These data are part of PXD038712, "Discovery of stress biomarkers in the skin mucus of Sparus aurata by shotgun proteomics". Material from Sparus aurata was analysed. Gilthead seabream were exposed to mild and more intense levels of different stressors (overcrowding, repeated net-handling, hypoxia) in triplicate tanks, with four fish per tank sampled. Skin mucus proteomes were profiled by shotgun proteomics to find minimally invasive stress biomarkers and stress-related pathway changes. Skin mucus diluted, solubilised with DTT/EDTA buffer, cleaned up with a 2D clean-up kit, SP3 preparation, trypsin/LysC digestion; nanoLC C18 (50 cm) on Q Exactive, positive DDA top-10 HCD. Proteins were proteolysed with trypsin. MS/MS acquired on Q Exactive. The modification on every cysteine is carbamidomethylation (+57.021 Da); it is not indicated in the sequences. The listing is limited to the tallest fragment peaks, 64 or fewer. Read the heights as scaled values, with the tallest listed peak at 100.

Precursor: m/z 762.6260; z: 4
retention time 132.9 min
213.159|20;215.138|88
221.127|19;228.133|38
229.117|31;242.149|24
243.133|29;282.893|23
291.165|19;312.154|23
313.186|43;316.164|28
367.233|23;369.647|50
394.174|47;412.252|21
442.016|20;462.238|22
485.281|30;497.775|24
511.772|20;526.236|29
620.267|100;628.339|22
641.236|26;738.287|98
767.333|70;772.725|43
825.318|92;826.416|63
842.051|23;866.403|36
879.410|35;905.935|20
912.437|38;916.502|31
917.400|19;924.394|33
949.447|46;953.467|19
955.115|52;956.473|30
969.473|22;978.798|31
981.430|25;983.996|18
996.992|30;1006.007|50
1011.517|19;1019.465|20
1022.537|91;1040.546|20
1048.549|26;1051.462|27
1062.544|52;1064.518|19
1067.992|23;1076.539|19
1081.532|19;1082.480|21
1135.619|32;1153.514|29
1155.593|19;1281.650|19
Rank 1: LAQVLDDDERIRDQLETLVSPSCSCK (90%)
Formula: C125H211N37O47S2
Error: +1.6 ppm
Backbone bonds with an ion: 10 of 25
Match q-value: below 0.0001
Protein match: PDS5 cohesin associated factor B (PDS5B, A0A671XSJ4)
Species: Sparus aurata
Observed mass: 3046.475 Da
Fragment annotation:
m/z 313.186: b3
m/z 369.647: y6(2+)
m/z 394.174: y3
m/z 412.252: b4
m/z 641.236: y5
m/z 738.287: y6
m/z 825.318: y7
m/z 879.410: y22(3+)
m/z 912.437: y23(3+)
m/z 924.394: y8
m/z 955.115: y24(3+)
m/z 978.798: y25(3+)
m/z 996.992: b17-18(2+)
m/z 1006.007: b17(2+)
m/z 1019.465: y9-18
m/z 1062.544: b18(2+)
m/z 1155.593: b20(2+)
Further peaks fit a co-eluting peptide: NLLQHGYPVIATDVFPESCK (3+, m/z 763.39): b2 228.133, y5 620.267, y6 767.333, b7 826.416, y7 866.403, y8 981.430, b9 1022.537, y9 1082.480, b10 1135.619, y10 1153.514